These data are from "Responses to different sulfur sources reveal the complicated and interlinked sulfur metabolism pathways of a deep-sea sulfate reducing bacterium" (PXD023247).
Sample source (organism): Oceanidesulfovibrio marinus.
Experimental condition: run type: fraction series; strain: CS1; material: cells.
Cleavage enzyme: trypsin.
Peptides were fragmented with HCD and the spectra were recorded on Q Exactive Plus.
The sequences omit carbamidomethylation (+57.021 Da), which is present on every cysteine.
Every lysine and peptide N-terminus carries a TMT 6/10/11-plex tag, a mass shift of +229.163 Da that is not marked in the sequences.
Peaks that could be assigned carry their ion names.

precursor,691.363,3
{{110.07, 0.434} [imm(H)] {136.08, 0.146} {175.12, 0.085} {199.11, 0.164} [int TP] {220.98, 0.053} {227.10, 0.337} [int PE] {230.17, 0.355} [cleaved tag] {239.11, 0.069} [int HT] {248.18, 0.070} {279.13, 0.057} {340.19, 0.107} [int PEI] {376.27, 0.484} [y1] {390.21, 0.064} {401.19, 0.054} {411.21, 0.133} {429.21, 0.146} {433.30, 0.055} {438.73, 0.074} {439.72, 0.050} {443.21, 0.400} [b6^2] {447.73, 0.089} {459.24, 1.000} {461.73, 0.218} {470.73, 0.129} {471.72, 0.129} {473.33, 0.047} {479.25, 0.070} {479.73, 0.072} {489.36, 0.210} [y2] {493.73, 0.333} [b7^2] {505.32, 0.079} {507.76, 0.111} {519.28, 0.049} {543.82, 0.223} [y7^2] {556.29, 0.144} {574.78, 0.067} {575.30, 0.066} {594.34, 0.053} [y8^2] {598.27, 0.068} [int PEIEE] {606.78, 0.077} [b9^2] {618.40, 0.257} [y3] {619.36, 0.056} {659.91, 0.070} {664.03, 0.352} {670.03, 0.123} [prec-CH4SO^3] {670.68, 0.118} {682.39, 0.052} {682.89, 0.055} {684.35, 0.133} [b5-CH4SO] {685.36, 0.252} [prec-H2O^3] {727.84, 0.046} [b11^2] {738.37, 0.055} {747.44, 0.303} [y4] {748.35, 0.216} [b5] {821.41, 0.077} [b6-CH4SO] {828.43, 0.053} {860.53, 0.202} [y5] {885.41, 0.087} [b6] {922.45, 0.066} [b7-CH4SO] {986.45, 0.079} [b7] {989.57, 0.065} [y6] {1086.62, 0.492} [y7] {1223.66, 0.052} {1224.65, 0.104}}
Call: M(ox)NAGEHTPEIEELK (high)
Modifications: oxidation on M1
Formula: C83[13C]8H148N20[15N]2O30S
Calculated mass: 2071.0662 Da
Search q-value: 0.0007
From protein: diguanylate cyclase (DQK91_20835, A0A6P1ZAX4)
Protein positions: 29-42
Species: Oceanidesulfovibrio marinus
Residues whose order the peaks leave open: M1-E5